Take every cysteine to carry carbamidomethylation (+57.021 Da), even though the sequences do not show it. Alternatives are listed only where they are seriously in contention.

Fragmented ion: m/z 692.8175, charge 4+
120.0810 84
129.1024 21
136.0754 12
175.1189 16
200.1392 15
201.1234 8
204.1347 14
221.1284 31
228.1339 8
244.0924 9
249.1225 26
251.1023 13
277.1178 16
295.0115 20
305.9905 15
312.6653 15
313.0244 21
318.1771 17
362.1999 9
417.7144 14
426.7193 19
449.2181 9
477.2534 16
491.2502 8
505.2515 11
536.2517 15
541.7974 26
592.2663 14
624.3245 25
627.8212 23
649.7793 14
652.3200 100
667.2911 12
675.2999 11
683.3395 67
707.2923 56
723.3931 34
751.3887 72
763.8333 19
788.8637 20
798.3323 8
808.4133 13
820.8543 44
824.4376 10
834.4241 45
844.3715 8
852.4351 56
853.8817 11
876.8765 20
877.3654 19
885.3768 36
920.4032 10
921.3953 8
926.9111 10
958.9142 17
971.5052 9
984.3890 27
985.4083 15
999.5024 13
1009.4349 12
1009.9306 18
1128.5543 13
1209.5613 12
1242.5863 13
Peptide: SRGFGFVTFENIDDAKDAMM[Oxidation]AMNGK, about even or SRGFGFVTFENIDDAKDAMMAM[Oxidation]NGK, about even
The peaks do not settle the modification site.
Protein: Cold-inducible RNA-binding protein (CIRBP, Q14011)
Organism: Homo sapiens
Observed mass: 2767.241 Da
Assigned peaks, taking the likeliest candidate: 120.0810 (immonium F), 129.1024 (y(1)-H2O), 200.1392 (internal AK), 201.1234 (internal VT), 204.1347 (y(2)), 221.1284 (internal TF-CO), 228.1339 (internal NI), 244.0924 (internal EN), 249.1225 (internal TF), 277.1178 (internal FE), 318.1771 (y(3)), 417.7144 (b(8)-H2O++), 426.7193 (b(8)++), 449.2181 (y(4)), 477.2534 (a(5)), 491.2502 (b(9)-H2O++), 505.2515 (b(5)), 592.2663 (y(11)++), 624.3245 (a(6)), 649.7793 (y(12)++), 652.3200 (b(6)), 667.2911 (y(6)), 707.2923 (y(13)++), 723.3931 (a(7)), 751.3887 (b(7)), 763.8333 (y(14)++), 798.3323 (y(7)), 820.8543 (y(15)++), 824.4376 (a(8)), 834.4241 (b(8)-H2O), 852.4351 (b(8)), 885.3768 (y(16)++), 926.9111 (y(17)-CH4SO++), 958.9142 (y(17)++), 971.5052 (a(9)), 984.3890 (y(9)), 999.5024 (b(9)), 1009.4349 (y(18)++), 1009.9306 (y(18)++ isotope), 1128.5543 (b(10)), 1242.5863 (b(11))

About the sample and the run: organism=Homo sapiens. Protease used: trypsin. Fragmentation | HCD.